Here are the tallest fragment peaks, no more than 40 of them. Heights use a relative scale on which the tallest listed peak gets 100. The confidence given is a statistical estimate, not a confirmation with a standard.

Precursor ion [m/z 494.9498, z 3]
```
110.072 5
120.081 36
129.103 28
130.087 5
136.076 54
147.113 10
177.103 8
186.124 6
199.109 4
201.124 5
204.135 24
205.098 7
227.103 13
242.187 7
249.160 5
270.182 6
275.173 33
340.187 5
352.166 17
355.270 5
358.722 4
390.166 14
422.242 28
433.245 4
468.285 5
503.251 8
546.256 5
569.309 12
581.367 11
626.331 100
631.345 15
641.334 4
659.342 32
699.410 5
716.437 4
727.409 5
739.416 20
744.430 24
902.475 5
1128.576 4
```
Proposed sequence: IKLPEYLGFFAGK (prob. 99%)
Bonds covered: 10 of 12
Neutral mass: 1481.828 Da
What each peak is: 120.081 imm(F) | 129.103 y(1)-H2O | 130.087 y(1)-NH3 | 136.076 imm(Y) | 147.113 y(1) | 177.103 internal-GF-CO | 186.124 y(2)-H2O | 199.109 internal-PE-CO | 204.135 y(2) | 205.098 internal-GF | 227.103 internal-PE | 242.187 b(2) | 275.173 y(3) | 340.187 internal-LPE | 352.166 internal-GFF | 355.270 b(3) | 390.166 internal-PEY | 422.242 y(4) | 468.285 internal-KLPE | 503.251 internal-LPEY | 569.309 y(5) | 581.367 b(5) | 626.331 y(6) | 716.437 a(6) | 727.409 b(6)-NH3 | 739.416 y(7) | 744.430 b(6) | 902.475 y(8) | 1128.576 y(10)

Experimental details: The sample was obtained from Enterobacter cloacae. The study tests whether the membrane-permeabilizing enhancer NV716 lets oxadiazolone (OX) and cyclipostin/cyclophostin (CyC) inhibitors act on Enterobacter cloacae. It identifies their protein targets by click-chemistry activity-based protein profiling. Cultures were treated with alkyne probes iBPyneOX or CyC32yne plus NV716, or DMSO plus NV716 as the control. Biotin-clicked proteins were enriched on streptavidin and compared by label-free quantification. Experimental condition: strain: ATCC 23355; material: cell lysate; extract: streptavidin enrichment of click-labelled proteins. Proteolytic enzyme: trypsin. Spectra were acquired on Q Exactive Plus. Fragment m/z values are singly charged equivalents where a charge could be assigned, and as recorded otherwise.